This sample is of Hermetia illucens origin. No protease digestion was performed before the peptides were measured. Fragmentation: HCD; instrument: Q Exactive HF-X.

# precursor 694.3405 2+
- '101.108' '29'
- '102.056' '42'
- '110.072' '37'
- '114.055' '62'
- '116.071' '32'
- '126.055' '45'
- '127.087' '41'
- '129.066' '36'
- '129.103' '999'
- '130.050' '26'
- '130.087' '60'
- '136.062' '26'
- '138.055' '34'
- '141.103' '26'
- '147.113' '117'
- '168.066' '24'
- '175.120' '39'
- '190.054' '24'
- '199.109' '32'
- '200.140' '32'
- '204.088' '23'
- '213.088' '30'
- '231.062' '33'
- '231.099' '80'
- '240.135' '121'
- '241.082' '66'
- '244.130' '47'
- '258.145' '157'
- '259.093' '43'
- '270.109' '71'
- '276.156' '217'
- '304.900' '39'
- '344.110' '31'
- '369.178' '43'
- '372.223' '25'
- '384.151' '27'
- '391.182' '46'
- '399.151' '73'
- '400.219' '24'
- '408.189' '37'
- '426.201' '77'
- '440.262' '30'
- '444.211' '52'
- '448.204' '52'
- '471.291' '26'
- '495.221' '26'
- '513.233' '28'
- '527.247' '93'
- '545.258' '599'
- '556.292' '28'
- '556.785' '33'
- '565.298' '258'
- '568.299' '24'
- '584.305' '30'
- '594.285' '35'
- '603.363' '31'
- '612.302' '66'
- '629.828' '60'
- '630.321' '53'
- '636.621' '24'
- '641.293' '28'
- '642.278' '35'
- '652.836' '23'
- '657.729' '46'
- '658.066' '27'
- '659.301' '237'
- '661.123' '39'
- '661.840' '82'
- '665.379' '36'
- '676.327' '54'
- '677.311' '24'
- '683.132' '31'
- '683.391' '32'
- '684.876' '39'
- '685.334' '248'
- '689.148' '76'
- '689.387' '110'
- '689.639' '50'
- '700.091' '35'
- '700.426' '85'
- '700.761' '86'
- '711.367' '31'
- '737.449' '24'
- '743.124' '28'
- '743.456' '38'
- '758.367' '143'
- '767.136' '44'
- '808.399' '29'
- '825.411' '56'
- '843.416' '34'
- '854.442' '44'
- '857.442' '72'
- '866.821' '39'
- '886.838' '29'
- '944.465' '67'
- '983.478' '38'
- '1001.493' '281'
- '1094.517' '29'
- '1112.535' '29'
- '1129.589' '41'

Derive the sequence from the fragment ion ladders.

A precursor at m/z 694.3405 with charge 2+ means a neutral mass of 1386.666 Da.

y series, C-terminal residue first, counted from water plus a proton (19.018):
y1 147.113: +128.095 = K
y2 276.156: +129.043 = E
y3 391.182: +115.026 = D
y4 448.204: +57.022 = G
y5 545.258: +97.054 = P
y6 659.301: +114.043 = N
y7 758.367: +99.066 = V
y8 857.442: +99.075 = V
y9 944.465: +87.023 = S
y10 1001.493: +57.028 = G
y11 1129.589: +128.096 = K
Gap between the last y ion and the whole peptide (MH+): 258.08 = a mass that would fit E + E

b-ion ladder, read starting at the N-terminus, from a single proton (1.007):
b2 259.093: +258.086 = a mass that would fit E + E
b4 444.211: +185.118 = a mass that would fit G + K
b? 843.416: +399.205 = residues left unassigned
b? 1112.535: +269.119 = residues left unassigned
MH+ less water exceeds the last b ion by 257.13, corresponding to a mass that would fit A + W, or E + K

Partial sequence: {258.086}KGSVVNPGDEK.

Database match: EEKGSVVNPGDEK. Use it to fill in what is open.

258.086: EE, 258.085 by calculation
Calculated mass 1386.663 Da; observed 1386.666 Da.

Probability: 99%
Identified fragments: 147.113 y(1), 276.156 y(2), 391.182 y(3), 448.204 y(4), 545.258 y(5), 659.301 y(6), 758.367 y(7), 857.442 y(8), 944.465 y(9), 1001.493 y(10), 1129.589 y(11), 565.298 y(11) 2+, 259.093 b(2), 444.211 b(4), 843.416 b(8), 1112.535 b(11), 129.103 y(1)-H2O, 130.087 y(1)-NH3, 258.145 y(2)-H2O, 527.247 y(5)-H2O, 641.293 y(6)-H2O, 642.278 y(6)-NH3, 983.478 y(10)-H2O, 556.292 y(11)-H2O 2+, 556.785 y(11)-NH3 2+, 241.082 b(2)-H2O, 369.178 b(3)-H2O, 426.201 b(4)-H2O, 513.233 b(5)-H2O, 612.302 b(6)-H2O, 711.367 b(7)-H2O, 825.411 b(8)-H2O, 1094.517 b(11)-H2O, 102.056 a(1), 231.099 a(2), 685.334 prec-H2O 2+, 244.130 internal-GSV, 270.109 internal-PGD, 372.223 internal-KGSV, 384.151 internal-NPGD, 399.151 internal-PGDE, 400.219 internal-SVVN, 101.108 immonium K